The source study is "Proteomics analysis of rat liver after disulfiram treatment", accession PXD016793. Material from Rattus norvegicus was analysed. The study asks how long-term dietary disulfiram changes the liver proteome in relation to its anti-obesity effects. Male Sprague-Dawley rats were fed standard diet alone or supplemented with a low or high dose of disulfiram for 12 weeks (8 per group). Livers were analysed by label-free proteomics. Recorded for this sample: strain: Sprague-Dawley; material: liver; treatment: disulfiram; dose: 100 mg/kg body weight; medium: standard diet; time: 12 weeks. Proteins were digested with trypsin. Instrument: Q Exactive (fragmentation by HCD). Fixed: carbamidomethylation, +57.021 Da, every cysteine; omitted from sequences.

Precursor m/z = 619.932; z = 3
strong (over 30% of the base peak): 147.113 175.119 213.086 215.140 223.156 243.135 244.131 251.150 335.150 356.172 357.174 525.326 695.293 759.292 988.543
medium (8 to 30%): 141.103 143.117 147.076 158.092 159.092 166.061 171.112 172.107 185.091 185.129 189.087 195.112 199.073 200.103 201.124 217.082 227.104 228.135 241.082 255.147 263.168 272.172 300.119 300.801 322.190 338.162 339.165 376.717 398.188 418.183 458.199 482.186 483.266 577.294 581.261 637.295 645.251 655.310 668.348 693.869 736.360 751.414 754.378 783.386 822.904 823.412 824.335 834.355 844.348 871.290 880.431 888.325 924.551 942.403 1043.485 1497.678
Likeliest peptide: KFDYTVSEENYM[+15.9949]CR - firm, 99%
Chemical formula: C79H116N20O28S2
Monoisotopic mass: 1856.7709 Da
Intensity explained: 21%
Cleavages seen: 7 of 13
Taxon: Rattus norvegicus
Matched peaks: 158.09 is y1-NH3; 175.12 is y1; 335.15 is y2; 482.19 is y3; 637.30 is b5-H2O; 645.25 is y4; 655.31 is b5; 695.29 is y5-CH4SO; 754.38 is b6; 759.29 is y5; 824.34 is y6-CH4SO